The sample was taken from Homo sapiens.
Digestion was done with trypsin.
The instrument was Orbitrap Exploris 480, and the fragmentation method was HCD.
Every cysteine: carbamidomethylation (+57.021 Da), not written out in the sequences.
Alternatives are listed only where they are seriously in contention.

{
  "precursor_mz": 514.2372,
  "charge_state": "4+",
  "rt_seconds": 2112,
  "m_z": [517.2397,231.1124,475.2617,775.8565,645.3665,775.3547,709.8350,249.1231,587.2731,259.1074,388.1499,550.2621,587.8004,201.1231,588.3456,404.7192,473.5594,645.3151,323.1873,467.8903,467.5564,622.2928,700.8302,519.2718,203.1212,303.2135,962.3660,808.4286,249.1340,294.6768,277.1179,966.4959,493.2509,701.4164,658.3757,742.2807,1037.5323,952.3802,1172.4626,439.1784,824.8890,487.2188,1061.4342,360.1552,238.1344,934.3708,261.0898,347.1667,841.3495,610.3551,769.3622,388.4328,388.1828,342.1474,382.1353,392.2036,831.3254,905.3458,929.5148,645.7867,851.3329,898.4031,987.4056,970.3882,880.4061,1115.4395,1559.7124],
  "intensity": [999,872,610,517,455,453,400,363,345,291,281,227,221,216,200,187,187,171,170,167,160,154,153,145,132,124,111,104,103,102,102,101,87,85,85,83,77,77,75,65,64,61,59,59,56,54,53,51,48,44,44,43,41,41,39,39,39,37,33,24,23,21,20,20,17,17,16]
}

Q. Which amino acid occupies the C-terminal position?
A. Lysine, i.e. K.

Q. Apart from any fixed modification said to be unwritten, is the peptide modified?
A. None.

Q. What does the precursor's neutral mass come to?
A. From (m/z − 1.00728) × 4 we get 2052.920 Da.

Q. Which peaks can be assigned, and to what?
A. 517.2397 -> y14(3+) | 475.2617 -> y4 | 775.8565 -> y14(2+) 13C | 645.3665 -> y6 | 775.3547 -> y14(2+) | 709.8350 -> y13(2+) | 249.1231 -> a2 | 259.1074 -> b2-H2O | 388.1499 -> b3-H2O | 550.2621 -> y15(3+) | 587.8004 -> y11(2+) | 588.3456 -> y5 | 404.7192 -> y7(2+) | 473.5594 -> y13(3+) | 645.3151 -> y12(2+) | 323.1873 -> y6(2+) | 700.8302 -> y13-H2O(2+) | 519.2718 -> y10(2+) | 303.2135 -> y2 | 808.4286 -> y7 | 294.6768 -> y5(2+) | 277.1179 -> b2 | 966.4959 -> y9 | 1037.5323 -> y10 | 824.8890 -> y15(2+) | 487.2188 -> b4-H2O | 360.1552 -> internal EVM | 238.1344 -> y4(2+) | 261.0898 -> internal ME | 342.1474 -> internal EVM-H2O | 382.1353 -> internal EDH | 392.2036 -> y11(3+) | 880.4061 -> y16-H2O(2+)

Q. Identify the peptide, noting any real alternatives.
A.
1. EFEVMEDHAGTYGLGDRK (secure)

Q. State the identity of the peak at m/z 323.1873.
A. The peak at m/z 323.1873 is the ion y6(2+), which here means the last 6 residues (GLGDRK), charge 2+.

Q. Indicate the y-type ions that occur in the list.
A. y2, y4, y5, y6, y7, y9, y10, y11, y12, y13, y14 and y15.